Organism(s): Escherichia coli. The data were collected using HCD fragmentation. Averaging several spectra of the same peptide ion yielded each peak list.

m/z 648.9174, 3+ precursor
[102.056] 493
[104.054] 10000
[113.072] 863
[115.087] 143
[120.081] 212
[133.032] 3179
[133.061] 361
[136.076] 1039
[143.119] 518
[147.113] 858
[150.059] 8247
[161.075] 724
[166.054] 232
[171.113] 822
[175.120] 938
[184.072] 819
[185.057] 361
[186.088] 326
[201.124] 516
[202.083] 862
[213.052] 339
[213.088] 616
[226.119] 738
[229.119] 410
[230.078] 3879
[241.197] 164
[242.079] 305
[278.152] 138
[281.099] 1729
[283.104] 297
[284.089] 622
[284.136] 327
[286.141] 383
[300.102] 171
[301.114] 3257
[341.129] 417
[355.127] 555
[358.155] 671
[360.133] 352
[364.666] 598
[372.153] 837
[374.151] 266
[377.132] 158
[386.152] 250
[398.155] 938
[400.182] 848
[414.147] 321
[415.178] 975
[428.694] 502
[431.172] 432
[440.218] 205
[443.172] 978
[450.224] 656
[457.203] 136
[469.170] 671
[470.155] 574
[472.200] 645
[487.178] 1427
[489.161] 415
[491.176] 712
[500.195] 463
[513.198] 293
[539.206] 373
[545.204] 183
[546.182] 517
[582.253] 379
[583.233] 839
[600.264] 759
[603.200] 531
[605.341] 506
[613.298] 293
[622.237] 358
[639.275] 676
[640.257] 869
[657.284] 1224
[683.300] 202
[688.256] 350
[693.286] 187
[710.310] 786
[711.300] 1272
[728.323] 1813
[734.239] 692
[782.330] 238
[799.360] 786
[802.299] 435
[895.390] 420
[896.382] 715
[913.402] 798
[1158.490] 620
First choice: NDAADLGAAGGMGGMGGM[+15.9949]GGMM
Probability: 0.70
Not ruled out: NDAADLGAAGGMGGM[+15.9949]GGMGGMM, 0.25
From protein: Chaperonin GroEL (groEL, P0A6F5)
Marked peaks for the first candidate: 104.054 [imm M], 150.059 [y1], 230.078 [b2], 301.114 [b3], 728.323 [b8], 281.099 [y2], 487.178 [b5], 711.300 [b8-NH3], 657.284 [b7], 640.257 [b7-NH3], 202.083 [a2], 583.233 [b6-NH3], 372.153 [b4], 171.113 [internal LG], 913.402 [b11], 710.310 [b8-H2O], 799.360 [b9], 600.264 [b6], 896.382 [b11-NH3], 639.275 [b7-H2O], 469.170 [b5-H2O], 284.089 [b3-NH3], 1158.490 [b14], 470.155 [b5-NH3], 355.127 [b4-NH3], 143.119 [internal LG-CO], 201.124 [internal DL-CO], 895.390 [b11-H2O], 229.119 [internal DL], 286.141 [internal DLG], 582.253 [b6-H2O], 213.052 [b2-NH3], 186.088 [internal AGG], 283.104 [b3-H2O], 782.330 [b9-NH3], 377.132 [y4-H2O]